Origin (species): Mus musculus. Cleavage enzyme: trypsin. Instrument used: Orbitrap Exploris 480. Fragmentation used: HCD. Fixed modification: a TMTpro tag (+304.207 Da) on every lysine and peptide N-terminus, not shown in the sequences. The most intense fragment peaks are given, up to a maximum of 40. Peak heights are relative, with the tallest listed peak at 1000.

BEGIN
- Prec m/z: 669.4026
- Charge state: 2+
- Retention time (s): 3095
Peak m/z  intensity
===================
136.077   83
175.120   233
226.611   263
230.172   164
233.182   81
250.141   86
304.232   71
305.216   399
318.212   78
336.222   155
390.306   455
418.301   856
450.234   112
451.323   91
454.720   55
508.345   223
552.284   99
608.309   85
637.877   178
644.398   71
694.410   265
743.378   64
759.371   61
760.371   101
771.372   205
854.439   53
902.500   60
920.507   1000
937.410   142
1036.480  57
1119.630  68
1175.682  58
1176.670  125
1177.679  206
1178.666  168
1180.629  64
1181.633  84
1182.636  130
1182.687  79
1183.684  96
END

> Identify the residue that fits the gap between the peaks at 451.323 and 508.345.
The two peaks differ by 57.022; this matches glycine (G), residue mass 57.021.

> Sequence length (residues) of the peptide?
It contains 7 residues.

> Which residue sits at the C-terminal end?
K, that is, lysine.

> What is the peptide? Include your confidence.
LPEGEGK
Assignment confidence: highly likely, 95%

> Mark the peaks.
y6	920.507
b1	418.301
a1	390.306
intact tag	305.216
y4	694.410
y2	508.345
y1	451.323
b3	644.398
y6-H2O	902.500

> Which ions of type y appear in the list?
y1, y2, y4 and y6.